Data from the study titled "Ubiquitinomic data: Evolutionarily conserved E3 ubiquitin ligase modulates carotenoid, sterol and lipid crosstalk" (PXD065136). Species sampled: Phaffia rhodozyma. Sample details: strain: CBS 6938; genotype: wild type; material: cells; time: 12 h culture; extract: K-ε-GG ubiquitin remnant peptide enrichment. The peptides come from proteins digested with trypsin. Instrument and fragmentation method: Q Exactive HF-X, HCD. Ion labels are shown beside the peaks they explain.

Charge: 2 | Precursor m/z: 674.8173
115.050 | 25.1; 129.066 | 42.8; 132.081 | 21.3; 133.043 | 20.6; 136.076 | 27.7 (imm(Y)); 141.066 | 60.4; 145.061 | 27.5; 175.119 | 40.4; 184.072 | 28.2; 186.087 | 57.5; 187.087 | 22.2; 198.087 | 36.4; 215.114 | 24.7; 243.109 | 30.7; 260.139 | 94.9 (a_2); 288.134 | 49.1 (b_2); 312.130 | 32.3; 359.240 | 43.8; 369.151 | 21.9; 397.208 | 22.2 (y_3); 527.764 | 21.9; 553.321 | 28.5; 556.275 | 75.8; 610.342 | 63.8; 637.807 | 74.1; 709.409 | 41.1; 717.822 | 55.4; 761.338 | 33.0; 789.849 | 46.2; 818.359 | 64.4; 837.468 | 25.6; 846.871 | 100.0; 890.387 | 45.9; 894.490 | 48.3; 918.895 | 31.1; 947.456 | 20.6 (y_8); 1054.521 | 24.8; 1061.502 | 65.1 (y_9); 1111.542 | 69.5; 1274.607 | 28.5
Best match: TWNNEAHVSYK
Certainty: probable
PTMs: none
Calculated mass: 1347.6208 Da
Mass error: -0.5 ppm
From protein: Thioredoxin binding protein TBP-2/VDUP1 (A0A0F7SMM4)
Protein positions: 240-250
Organism: Phaffia rhodozyma
Precursor neutral mass: 1347.620 Da